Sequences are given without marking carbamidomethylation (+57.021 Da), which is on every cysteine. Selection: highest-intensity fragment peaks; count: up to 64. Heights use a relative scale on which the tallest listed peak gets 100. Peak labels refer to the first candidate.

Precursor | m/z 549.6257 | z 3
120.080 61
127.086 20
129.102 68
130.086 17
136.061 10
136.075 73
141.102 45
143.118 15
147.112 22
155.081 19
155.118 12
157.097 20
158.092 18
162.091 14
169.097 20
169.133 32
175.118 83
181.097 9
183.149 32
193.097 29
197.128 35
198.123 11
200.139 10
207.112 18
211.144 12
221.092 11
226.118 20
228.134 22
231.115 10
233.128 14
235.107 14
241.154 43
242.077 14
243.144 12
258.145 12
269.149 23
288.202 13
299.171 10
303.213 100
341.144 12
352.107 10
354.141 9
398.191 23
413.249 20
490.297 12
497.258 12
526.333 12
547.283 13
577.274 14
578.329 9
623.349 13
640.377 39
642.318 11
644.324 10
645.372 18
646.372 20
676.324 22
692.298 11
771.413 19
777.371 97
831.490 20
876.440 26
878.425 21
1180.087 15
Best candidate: unidentified
Neutral mass: 1645.855 Da

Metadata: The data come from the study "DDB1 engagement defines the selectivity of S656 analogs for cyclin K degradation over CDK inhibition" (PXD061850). The sample was sourced from Homo sapiens. Experimental condition: strain: OCI-AML5; material: cells. Cleaved with trypsin. The instrument was Q Exactive HF, and the fragmentation method was HCD.